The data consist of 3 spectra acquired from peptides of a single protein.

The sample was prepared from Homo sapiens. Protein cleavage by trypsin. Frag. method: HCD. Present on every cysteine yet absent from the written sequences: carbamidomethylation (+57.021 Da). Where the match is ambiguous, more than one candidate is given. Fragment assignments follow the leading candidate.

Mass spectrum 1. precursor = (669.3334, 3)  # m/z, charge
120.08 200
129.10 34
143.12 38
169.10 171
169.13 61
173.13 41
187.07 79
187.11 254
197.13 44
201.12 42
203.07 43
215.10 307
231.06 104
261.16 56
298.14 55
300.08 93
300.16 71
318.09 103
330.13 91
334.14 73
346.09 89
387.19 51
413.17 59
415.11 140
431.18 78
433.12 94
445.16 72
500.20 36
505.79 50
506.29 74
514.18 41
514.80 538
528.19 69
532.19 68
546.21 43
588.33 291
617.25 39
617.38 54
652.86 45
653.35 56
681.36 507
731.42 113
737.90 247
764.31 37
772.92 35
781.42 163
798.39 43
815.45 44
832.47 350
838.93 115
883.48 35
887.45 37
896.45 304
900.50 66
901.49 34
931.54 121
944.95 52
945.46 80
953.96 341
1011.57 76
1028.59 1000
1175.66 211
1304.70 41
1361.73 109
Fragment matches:
m/z 1028.59: y9+
m/z 514.80: y9++
m/z 681.36: y12++
m/z 832.47: y7+
m/z 953.96: y17++
m/z 215.10: b2+
m/z 896.45: y16++
m/z 588.33: y10++
m/z 187.11: a2+
m/z 737.90: y13++
m/z 1175.66: y10+
m/z 120.08: imm. F
m/z 781.42: y14++
m/z 931.54: y8+
m/z 838.93: y15++
m/z 731.42: y6+
m/z 1361.73: y12+
m/z 231.06: internal DD
m/z 318.09: internal DDS
m/z 330.13: b3+
m/z 346.09: internal DDD
m/z 945.46: y17-NH3++
m/z 1011.57: y9-NH3+
m/z 506.29: y9-NH3++
m/z 445.16: b4+
m/z 532.19: b5+
m/z 169.13: internal PV-CO
m/z 617.38: y5+
m/z 944.95: y17-H2O++
m/z 387.19: internal SLGE
m/z 505.79: y9-H2O++
m/z 652.86: y11++
m/z 197.13: internal PV
m/z 815.45: y7-NH3+
m/z 203.07: internal DS
m/z 201.12: internal SL
m/z 514.18: b5-H2O+
m/z 173.13: internal SL-CO
m/z 1304.70: y11+
m/z 887.45: y16-H2O++
m/z 772.92: y14-NH3++
m/z 129.10: y1-H2O+
Ranking:
* VDDDSLGEFPVTNSRARK (0.90)

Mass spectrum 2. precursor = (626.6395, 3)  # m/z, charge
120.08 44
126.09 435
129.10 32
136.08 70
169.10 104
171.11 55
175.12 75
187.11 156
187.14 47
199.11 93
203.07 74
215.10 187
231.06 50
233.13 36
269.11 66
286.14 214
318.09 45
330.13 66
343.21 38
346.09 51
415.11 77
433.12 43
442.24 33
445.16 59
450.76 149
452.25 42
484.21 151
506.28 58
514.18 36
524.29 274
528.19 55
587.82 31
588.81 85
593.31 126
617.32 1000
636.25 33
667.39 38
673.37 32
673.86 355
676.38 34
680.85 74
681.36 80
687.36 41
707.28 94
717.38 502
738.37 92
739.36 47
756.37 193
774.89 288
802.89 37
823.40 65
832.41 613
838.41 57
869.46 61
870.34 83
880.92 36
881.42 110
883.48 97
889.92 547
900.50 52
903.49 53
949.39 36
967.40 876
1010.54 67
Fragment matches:
m/z 617.32: y11++
m/z 832.41: y15++
m/z 889.92: y16++
m/z 717.38: y13++
m/z 673.86: y12++
m/z 774.89: y14++
m/z 524.29: y9++
m/z 215.10: b2+
m/z 187.11: a2+
m/z 450.76: y8++
m/z 883.48: y8-NH3+
m/z 588.81: y10++
m/z 175.12: y1+
m/z 203.07: internal DS
m/z 330.13: b3+
m/z 823.40: y15-H2O++
m/z 445.16: b4+
m/z 171.11: internal LG
m/z 900.50: y8+
m/z 346.09: internal DDD
m/z 231.06: internal DD
m/z 318.09: internal DDS
m/z 120.08: imm. F
m/z 433.12: internal DDDS
m/z 687.36: y6-NH3+
m/z 514.18: b5-H2O+
m/z 880.92: y16-H2O++
m/z 442.24: y8-NH3++
Ranking:
* VDDDSLGEFPVTNSRAR (0.99)

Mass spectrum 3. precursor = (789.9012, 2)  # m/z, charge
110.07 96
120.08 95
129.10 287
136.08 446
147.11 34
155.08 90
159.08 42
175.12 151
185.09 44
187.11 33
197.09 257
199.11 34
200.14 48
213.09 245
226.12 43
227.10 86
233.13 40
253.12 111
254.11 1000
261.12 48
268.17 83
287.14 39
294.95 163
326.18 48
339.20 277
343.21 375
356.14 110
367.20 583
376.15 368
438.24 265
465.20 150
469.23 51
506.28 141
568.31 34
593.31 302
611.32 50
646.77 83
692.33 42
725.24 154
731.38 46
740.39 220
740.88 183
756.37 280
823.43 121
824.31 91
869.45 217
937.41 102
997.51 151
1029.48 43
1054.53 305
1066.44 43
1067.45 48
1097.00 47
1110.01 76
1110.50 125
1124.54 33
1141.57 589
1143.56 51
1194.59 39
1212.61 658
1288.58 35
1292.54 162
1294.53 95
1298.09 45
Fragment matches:
m/z 254.11: b3+
m/z 1212.61: y11+
m/z 1141.57: y10+
m/z 367.20: b4+
m/z 136.08: imm. Y
m/z 343.21: y3+
m/z 1054.53: y9+
m/z 593.31: y5+
m/z 756.37: y6+
m/z 339.20: a4+
m/z 438.24: b5+
m/z 197.09: b2+
m/z 740.39: y14++
m/z 869.45: y7+
m/z 997.51: y8+
m/z 175.12: y1+
m/z 506.28: y4+
m/z 823.43: b9+
m/z 155.08: internal PG
m/z 268.17: internal PGL
m/z 326.18: y3-NH3+
m/z 261.12: internal YP
m/z 731.38: y14-H2O++
m/z 226.12: a3+
m/z 159.08: internal AS
m/z 692.33: b8-H2O+
m/z 233.13: internal YP-CO
m/z 1194.59: y11-H2O+
m/z 1124.54: y10-NH3+
Ranking:
* [Acetyl]-GPGLASGQLYSYPAR (0.99)

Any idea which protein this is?
Zinc finger protein ubi-d4 (DPF2, Q92785).

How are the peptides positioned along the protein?
GPGLASGQLYSYPAR (63-77), VDDDSLGEFPVTNSRAR (138-154), VDDDSLGEFPVTNSRARK (138-155).

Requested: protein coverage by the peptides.
The peptides cover 33 of the 391 residues, i.e. 8%.